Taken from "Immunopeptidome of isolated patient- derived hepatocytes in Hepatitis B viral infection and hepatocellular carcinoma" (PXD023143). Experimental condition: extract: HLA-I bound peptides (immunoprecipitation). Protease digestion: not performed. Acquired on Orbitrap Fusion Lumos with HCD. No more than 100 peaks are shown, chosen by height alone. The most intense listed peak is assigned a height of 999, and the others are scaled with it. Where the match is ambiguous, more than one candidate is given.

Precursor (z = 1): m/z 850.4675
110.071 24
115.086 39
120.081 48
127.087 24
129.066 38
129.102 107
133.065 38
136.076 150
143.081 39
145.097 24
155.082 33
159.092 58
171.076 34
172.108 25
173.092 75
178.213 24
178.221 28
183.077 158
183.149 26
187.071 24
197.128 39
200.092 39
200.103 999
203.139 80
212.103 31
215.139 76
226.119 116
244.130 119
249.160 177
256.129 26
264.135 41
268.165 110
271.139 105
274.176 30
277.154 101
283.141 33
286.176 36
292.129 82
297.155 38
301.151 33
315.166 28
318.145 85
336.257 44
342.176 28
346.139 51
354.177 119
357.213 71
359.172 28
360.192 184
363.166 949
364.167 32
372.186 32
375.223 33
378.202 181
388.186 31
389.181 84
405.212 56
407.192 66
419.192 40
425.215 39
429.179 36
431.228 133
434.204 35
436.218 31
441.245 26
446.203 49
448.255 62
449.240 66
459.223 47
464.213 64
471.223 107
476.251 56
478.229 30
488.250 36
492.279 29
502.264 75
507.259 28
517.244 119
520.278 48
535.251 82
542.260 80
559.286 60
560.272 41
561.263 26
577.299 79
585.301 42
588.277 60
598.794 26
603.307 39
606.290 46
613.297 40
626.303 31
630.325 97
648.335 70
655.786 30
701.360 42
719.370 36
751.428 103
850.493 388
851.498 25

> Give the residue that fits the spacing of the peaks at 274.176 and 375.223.
The residue mass of threonine (T) is 101.048, which matches the gap of 101.047.

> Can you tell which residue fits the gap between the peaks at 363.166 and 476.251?
Delta = 113.085; match: leucine or isoleucine (L/I) (residue mass 113.084).

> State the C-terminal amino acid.
L/I, leucine or isoleucine.

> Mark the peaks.
200.103,b2
363.166,b3
360.192,internal-YIT-H2O
378.202,internal-YIT
136.076,immonium Y
244.130,internal-TAA
226.119,internal-TAA-H2O
268.165,internal-ITA-H2O
630.325,b6-H2O
203.139,y2
577.299,b5
357.213,y4-H2O
648.335,b6
449.240,internal-YITA
448.255,a4
559.286,b5-H2O
405.212,internal-QYI
476.251,b4
459.223,b4-NH3
701.360,b7-H2O
560.272,b5-NH3
286.176,internal-ITA
719.370,b7
375.223,y4
364.167,b3 13C
274.176,y3
172.108,a2

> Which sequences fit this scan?
AQYITAAL
ID confidence: firm

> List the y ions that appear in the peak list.
y2, y3 and y4.

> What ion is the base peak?
At m/z 200.103 the ion is b2, which denotes the first 2 residues (AQ), charge 1+.